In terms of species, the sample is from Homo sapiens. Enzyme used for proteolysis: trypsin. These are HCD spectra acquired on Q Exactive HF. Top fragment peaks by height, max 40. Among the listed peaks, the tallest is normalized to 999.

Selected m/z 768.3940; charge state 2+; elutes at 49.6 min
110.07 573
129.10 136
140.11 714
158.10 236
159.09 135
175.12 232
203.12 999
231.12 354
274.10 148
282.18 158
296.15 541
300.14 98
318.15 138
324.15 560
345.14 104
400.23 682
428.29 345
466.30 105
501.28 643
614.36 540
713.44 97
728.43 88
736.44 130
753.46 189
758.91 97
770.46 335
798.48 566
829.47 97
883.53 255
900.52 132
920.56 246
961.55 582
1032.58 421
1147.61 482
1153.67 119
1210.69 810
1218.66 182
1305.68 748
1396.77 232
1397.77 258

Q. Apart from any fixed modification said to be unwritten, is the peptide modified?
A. Modified: yes (propionylation on K8).

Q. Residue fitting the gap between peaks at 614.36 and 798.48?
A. The distance between the peaks is 184.12, which fits the residue mass of lysine (K) with propionylation, 184.12.

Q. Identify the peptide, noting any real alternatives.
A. MVSADAYK(+56.03)ITPGAR
Confidence: good, 90%
Not ruled out: none

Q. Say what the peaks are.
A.
  175.12 y1
  203.12 a2
  231.12 b2
  274.10 int. SAD
  300.14 b3-H2O
  318.15 b3
  345.14 int. SADA
  400.23 y4
  501.28 y5
  614.36 y6
  798.48 y7
  961.55 y8
  1032.58 y9
  1147.61 y10
  1305.68 y12

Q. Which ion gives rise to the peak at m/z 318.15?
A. At m/z 318.15: b3, corresponding to the first 3 residues (MVS), charge 1+.